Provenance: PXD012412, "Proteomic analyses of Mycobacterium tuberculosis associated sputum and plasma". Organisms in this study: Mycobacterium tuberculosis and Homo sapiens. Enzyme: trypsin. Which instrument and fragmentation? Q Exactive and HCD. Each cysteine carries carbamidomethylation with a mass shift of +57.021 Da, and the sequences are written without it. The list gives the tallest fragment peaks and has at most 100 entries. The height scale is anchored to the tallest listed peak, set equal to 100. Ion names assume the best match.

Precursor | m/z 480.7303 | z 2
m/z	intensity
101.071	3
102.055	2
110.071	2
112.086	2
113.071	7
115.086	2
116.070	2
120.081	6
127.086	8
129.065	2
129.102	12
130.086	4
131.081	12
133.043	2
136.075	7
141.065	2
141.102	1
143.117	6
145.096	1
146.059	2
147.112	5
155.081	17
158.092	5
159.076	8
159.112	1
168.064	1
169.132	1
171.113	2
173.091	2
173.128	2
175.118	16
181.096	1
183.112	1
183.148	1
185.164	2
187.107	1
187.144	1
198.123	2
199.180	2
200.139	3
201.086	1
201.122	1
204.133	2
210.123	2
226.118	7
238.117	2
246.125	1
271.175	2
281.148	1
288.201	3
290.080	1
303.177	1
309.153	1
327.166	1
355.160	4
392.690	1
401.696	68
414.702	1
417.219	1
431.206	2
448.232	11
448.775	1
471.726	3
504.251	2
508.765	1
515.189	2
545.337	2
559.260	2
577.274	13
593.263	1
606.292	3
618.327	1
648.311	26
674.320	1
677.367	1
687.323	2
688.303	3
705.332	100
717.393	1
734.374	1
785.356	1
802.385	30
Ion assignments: y6+ = 705.332 | y7++ = 401.696 | y7+ = 802.385 | y5+ = 648.311 | internal PG = 155.081 | y1+ = 175.118 | y4+ = 577.274 | a2+ = 131.081 | y3+ = 448.232 | internal PG-CO = 127.086 | b2+ = 159.076 | internal PGA = 226.118 | y1-NH3+ = 158.092 | internal PGAE = 355.160 | internal GA-CO = 101.071 | y6-NH3+ = 688.303 | prec-H2O++ = 471.726 | y2+ = 288.201 | imm. R-NH3 = 112.086 | imm. C(cam) = 133.043 | y2-NH3+ = 271.175 | b3-H2O+ = 238.117 | internal PGAEC = 515.189 | y3-NH3+ = 431.206 | internal GA = 129.065 | y4-H2O+ = 559.260 | imm. E = 102.055 | internal AE-CO = 173.091 | y6-H2O+ = 687.323 | b2-H2O+ = 141.065 | y7-NH3+ = 785.356 | y7-H2O++ = 392.690 | internal TPGA = 327.166 | internal EC = 290.080 | internal AE = 201.086
Best match: GTPGAECLR
Assignment confidence: 99%
Chemical formula: C38H65N13O14S; Intensity explained: 77%; Cleavages seen: 7 of 8; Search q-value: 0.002; Taxon: Homo sapiens; Measured neutral mass: 959.446 Da; Cleavage: one end was not made by the enzyme; Residues whose order the peaks leave open: G1-T2